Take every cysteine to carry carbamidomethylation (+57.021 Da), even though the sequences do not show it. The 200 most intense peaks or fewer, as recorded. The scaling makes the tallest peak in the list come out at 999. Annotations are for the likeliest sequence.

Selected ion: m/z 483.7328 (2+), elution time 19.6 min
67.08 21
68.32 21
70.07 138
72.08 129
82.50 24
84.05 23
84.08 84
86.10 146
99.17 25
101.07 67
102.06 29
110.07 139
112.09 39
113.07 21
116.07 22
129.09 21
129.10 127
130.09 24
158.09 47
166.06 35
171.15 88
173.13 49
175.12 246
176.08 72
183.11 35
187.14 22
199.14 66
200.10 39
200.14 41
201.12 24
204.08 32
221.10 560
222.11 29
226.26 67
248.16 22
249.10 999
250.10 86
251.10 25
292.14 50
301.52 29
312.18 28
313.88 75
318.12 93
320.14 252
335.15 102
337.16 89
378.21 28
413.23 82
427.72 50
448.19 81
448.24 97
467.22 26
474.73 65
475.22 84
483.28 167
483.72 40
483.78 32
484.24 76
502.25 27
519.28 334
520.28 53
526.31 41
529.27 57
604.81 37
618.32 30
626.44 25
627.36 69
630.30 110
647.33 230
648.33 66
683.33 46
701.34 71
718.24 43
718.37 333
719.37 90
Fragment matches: 175.12 = y1, 335.15 = y2, 448.24 = y3, 519.28 = y4, 647.33 = y5, 718.37 = y6, 249.10 = b2, 320.14 = b3, 158.09 = y1-NH3, 318.12 = y2-NH3, 502.25 = y4-NH3, 630.30 = y5-NH3, 701.34 = y6-NH3, 84.05 = a1, 221.10 = a2, 292.14 = a3, 474.73 = precursor-H2O^2, 475.22 = precursor-NH3^2, 200.10 = internal AQ, 337.16 = internal HAQ, 86.10 = imm(L/I), 101.07 = imm(Q), 110.07 = imm(H), 112.09 = imm(R-NH3), 222.11 = a2 iso1, 250.10 = b2 iso1, 251.10 = b2 iso2, 520.28 = y4 iso1, 648.33 = y5 iso1, 719.37 = y6 iso1
Suggested sequence: (pyro)-QHAQALCR (99%)
Modified residues: cyclisation to pyroglutamate on the N-terminus
Error: +0.9 ppm
Intensity explained: 67%
Bonds covered: 6 of 7
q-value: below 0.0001
Neutral mass: 965.451 Da
Order not fixed by the main ion series: Q1-H2

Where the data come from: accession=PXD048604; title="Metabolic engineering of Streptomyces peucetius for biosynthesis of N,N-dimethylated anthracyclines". The sample comes from Streptomyces peucetius subsp. caesius. Protease used: trypsin. Data were collected with HCD fragmentation on Q Exactive HF.